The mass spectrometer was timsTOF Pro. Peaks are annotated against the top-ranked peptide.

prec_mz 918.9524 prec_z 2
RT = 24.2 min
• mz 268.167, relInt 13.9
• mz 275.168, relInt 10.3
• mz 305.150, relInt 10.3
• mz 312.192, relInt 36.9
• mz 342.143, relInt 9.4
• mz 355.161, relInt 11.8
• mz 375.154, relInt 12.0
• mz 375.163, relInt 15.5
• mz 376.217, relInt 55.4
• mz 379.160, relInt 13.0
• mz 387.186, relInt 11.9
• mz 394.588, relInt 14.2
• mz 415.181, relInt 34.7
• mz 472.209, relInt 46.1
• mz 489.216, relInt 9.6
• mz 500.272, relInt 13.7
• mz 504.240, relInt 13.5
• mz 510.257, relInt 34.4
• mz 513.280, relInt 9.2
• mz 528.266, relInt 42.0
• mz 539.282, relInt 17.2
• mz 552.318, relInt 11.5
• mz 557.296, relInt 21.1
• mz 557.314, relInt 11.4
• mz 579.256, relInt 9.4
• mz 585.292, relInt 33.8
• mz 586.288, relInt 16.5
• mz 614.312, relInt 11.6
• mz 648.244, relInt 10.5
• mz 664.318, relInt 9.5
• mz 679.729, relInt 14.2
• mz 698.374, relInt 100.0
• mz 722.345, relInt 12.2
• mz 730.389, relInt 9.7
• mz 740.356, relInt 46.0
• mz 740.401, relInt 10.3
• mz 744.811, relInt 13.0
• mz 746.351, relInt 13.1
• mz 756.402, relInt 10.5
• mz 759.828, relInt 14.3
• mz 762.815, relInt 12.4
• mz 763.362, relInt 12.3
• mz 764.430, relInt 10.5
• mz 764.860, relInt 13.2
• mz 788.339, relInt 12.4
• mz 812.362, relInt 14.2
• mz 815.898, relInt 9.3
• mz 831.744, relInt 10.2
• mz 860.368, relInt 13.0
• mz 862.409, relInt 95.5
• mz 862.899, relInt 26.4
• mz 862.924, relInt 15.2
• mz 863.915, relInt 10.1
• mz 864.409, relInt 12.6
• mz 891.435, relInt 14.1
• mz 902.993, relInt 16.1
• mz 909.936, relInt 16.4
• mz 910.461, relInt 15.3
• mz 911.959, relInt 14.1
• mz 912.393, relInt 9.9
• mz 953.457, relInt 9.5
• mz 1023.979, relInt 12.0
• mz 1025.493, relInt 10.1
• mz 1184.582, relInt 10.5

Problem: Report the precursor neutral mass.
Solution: M = (m/z − 1.00728) × 2 = 1835.890 Da.

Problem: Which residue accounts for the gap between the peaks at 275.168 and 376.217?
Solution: They sit 101.049 apart, and that matches threonine (T) (residue mass 101.048).

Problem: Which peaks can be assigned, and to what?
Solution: 275.168 = y2 | 312.192 = b3 | 375.154 = int TSEG | 376.217 = y3 | 379.160 = int NYT | 387.186 = int SEGI | 415.181 = int PTSE | 500.272 = a5 | 510.257 = b5-H2O | 528.266 = b5 | 539.282 = y4 | 557.296 = a6 | 585.292 = b6 | 698.374 = b7 | 722.345 = y6-H2O | 740.356 = y6 | 763.362 = y14²⁺ | 862.409 = y16²⁺ | 909.936 = parent-H2O²⁺ | 953.457 = y8 | 1184.582 = b12

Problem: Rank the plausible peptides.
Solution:
* IPTSEGIGENVSNYTQK | 99%

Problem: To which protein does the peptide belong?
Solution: Seed biotin-containing protein SBP65 (LOC101504303, A0A1S2XET4, Cicer arietinum), residues 451 to 467.

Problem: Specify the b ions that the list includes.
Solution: b3, b5, b6, b7 and b12.

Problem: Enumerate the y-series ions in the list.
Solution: y2, y3, y4, y6, y8, y14 and y16.

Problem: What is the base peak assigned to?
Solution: m/z 698.374, ion b7, the first 7 residues (IPTSEGI), charge 1+.